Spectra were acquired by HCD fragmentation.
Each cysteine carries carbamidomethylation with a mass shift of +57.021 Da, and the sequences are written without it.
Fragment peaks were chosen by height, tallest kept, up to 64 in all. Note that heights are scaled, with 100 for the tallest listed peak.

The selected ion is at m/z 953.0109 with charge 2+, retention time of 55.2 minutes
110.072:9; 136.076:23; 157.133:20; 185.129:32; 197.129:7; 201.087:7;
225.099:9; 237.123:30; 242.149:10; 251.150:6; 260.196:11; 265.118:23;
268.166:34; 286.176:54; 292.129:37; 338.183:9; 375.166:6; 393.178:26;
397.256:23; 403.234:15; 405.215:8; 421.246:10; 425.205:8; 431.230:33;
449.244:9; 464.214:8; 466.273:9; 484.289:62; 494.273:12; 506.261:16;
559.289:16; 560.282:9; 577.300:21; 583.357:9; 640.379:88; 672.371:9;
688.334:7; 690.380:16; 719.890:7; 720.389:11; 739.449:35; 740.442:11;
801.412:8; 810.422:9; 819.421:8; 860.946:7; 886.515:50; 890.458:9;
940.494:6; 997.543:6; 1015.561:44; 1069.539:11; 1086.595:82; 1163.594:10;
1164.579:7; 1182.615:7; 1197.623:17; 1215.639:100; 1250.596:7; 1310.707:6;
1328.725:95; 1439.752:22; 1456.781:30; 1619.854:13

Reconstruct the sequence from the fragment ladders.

Precursor m/z = 953.0109, charge = 2+, neutral mass = 1904.007 Da.

Beginning at water plus a proton (19.018), read the y ions from the C-terminus:
y2 260.196: +241.178 = a gap consistent with K + L/I
y3 397.256: +137.060 = H
y4 484.289: +87.033 = S
y5 583.357: +99.068 = V
y6 640.379: +57.022 = G
y7 739.449: +99.070 = V
y8 886.515: +147.066 = F
y9 1015.561: +129.046 = E
y10 1086.595: +71.034 = A
y11 1215.639: +129.044 = E
y12 1328.725: +113.086 = L/I
y13 1456.781: +128.056 = Q
y14 1619.854: +163.073 = Y
The gap from the last y ion to the whole peptide (MH+) is 285.16, which corresponds to a gap consistent with E + R, or V + W

b series, N-terminal residue first, counted from a proton (1.007):
b2 185.129: +184.122 = a gap consistent with A + L/I
b3 286.176: +101.047 = T
b4 449.244: +163.068 = Y
b5 577.300: +128.056 = Q
b6 690.380: +113.080 = L/I
b7 819.421: +129.041 = E
b8 890.458: +71.037 = A

Sequence with mass gaps: {184.122}TYQLEAEFVGVSH{241.178}. I and L are not distinguished.

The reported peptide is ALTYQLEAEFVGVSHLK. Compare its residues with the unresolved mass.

AL accounts for the 184.122 gap (calc. 184.121).
LK accounts for the 241.178 gap (calc. 241.179).
Calculated mass 1904.004 Da; observed 1904.007 Da.

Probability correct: 0.99
Assignments:
m/z 1215.639: y11
m/z 1328.725: y12
m/z 640.379: y6
m/z 1086.595: y10
m/z 484.289: y4
m/z 286.176: b3
m/z 886.515: y8
m/z 1015.561: y9
m/z 292.129: int(YQ)
m/z 739.449: y7
m/z 268.166: b3-H2O
m/z 431.230: b4-H2O
m/z 185.129: b2
m/z 237.123: int(TY-CO)
m/z 1456.781: y13
m/z 393.178: int(TYQ)
m/z 136.076: Imm-Y
m/z 397.256: y3
m/z 265.118: int(TY)
m/z 1439.752: y13-NH3
m/z 577.300: b5
m/z 157.133: a2
m/z 1197.623: y11-H2O
m/z 559.289: b5-H2O
m/z 506.261: int(LTYQ)
m/z 690.380: b6
m/z 403.234: int(FVGV)
m/z 1619.854: y14
m/z 720.389: y13-NH3++
m/z 260.196: y2
m/z 242.149: int(QL)
m/z 421.246: a4
m/z 225.099: int(SH)
m/z 449.244: b4
m/z 338.183: int(SHL)
m/z 466.273: y4-H2O
m/z 672.371: b6-H2O
m/z 810.422: y14++
m/z 583.357: y5
m/z 110.072: Imm-H
m/z 890.458: b8
m/z 819.421: b7
m/z 405.215: int(YQL)
m/z 801.412: b7-H2O
m/z 719.890: y13-H2O++
m/z 201.087: int(EA)
m/z 860.946: y15++
m/z 251.150: int(HL)
m/z 375.166: int(TYQ-H2O)
m/z 1310.707: y12-H2O
m/z 997.543: y9-H2O